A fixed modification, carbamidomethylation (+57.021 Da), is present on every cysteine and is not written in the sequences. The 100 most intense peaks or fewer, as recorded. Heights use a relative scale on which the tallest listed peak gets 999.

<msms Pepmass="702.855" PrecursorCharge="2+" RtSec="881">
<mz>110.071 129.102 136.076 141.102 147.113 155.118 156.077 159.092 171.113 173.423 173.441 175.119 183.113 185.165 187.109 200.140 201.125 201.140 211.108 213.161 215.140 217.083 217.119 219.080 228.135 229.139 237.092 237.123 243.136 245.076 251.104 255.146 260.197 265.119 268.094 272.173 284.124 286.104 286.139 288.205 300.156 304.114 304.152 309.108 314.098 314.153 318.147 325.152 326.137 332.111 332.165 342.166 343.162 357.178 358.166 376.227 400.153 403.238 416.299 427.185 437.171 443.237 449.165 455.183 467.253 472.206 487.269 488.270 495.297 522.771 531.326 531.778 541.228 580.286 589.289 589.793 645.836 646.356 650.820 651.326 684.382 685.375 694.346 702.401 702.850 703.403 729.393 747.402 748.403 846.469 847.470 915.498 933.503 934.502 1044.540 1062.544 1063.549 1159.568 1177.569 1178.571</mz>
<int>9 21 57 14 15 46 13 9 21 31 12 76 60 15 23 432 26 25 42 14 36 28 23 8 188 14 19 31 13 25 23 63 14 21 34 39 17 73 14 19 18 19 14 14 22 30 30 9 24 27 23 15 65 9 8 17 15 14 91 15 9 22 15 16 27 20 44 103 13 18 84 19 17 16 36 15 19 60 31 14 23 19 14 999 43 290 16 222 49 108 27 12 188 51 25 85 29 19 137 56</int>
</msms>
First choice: NLDESVTDDKLR - very high
Molecular formula: C57H97N17O24
Monoisotopic mass: 1403.6892 Da
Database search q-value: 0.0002
Peaks accounted for:
ion	m/z
y1	175.119
y2	288.205
y3	416.299
y4	531.326
y5	646.356
y6	747.402
y7	846.469
y8	933.503
y8++	467.253
y9	1062.544
y9++	531.778
y10	1177.569
y10++	589.289
y11++	645.836
b2	228.135
b3	343.162
b4	472.206
y6-H2O	729.393
y8-H2O	915.498
y9-H2O	1044.540
y9-H2O++	522.771
y10-H2O	1159.568
y10-H2O++	580.286
b2-NH3	211.108
b3-H2O	325.152
b3-NH3	326.137
b5-H2O	541.228
a2	200.140
p-NH3++	694.346
p++	702.850
internal-VT-H2O	183.113
internal-SV	187.109
internal-VT	201.125
internal-ES	217.083
internal-DE	245.076
internal-DES-H2O	314.098
internal-DES	332.111
b2 13C	229.139
y10++ 13C	589.793
y6 13C	748.403
y7 13C	847.470
y8 13C	934.502
y9 13C	1063.549
y10 13C	1178.571

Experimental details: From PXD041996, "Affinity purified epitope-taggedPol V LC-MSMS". The biological source of the sample is Arabidopsis thaliana. Sample conditions: strain: T87 cell line; material: cultured cells; genotype: stably expressing 3xFLAG-10xHis-NRPE1 and GFP; extract: anti-FLAG affinity purified Pol V complex; medium: JPL3 medium. Digestion protease: trypsin. Instrument used: Q Exactive. Fragmentation used: HCD.